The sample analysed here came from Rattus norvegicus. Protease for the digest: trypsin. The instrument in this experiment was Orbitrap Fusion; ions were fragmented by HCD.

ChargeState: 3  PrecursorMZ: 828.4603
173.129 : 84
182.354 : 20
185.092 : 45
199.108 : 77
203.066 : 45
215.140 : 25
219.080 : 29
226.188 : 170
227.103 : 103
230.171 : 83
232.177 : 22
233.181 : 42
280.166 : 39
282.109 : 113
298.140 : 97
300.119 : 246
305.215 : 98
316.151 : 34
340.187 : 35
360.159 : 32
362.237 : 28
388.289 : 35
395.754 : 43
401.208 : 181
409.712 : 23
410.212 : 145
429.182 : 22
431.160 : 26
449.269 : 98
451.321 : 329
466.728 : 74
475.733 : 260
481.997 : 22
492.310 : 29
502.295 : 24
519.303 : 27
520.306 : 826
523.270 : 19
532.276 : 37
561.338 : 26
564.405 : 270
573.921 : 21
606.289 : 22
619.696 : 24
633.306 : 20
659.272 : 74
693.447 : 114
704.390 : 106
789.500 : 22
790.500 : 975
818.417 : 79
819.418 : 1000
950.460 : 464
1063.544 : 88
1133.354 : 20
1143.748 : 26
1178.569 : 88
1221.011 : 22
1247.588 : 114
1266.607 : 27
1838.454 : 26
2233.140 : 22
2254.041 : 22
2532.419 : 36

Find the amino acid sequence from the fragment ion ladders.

The 3+ precursor at m/z 828.4603 corresponds to a neutral mass of 2482.359 Da.

y-ion series, C-terminus onward, starting at 19.018 (water plus a proton):
y1 451.321: +432.303 = K(+304.21)
y2 564.405: +113.084 = L/I
y3 693.447: +129.042 = E
y4 790.500: +97.053 = P
The gap from the last y ion to the whole peptide (MH+) is 1692.87, which corresponds to unidentified residues

b series, N-terminal residue first, counted from a proton (1.007):
b1 362.237: +361.230 = G with the terminal +304.21
b2 449.269: +87.032 = S
b3 520.306: +71.037 = A
b5 704.390: +184.084 = possibly P + S
b6 819.418: +115.028 = D
b7 950.460: +131.042 = M
b8 1063.544: +113.084 = L/I
b9 1178.569: +115.025 = D

b 1178.569 plus y 790.500 differs from the neutral mass plus two protons by 515.30 = unidentified residues

Putting the steps together: (tmtpro)-GSA(184.084 Da)DMLD(515.30 Da)PELK(tmtpro). This is not a full sequence. Each L may be isoleucine.

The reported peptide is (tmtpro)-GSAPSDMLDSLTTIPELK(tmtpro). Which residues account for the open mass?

184.084 Da is PS, whose residues add up to 184.085.
515.30 Da is SLTTI, whose residues add up to 515.296.
Total: 2482.349 Da calculated, 2482.359 Da from the precursor.

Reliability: very strong
Peak identities: 451.32 (y(1)); 564.41 (y(2)); 693.45 (y(3)); 790.50 (y(4)); 395.75 (y(4)++); 362.24 (b(1)); 449.27 (b(2)); 520.31 (b(3)); 704.39 (b(5)); 819.42 (b(6)); 950.46 (b(7)); 1063.54 (b(8)); 1178.57 (b(9)); 502.30 (b(3)-H2O); 1247.59 (b(10)-H2O); 492.31 (a(3)); 185.09 (internal PS); 199.11 (internal PE-CO); 203.07 (internal SD); 215.14 (internal LT); 227.10 (internal PE); 282.11 (internal PSD-H2O); 298.14 (internal LDS-H2O); 300.12 (internal PSD); 316.15 (internal LDS); 340.19 (internal IPE); 360.16 (internal DML); 431.16 (internal PSDM); 659.27 (internal PSDMLD); 305.22 (whole tag)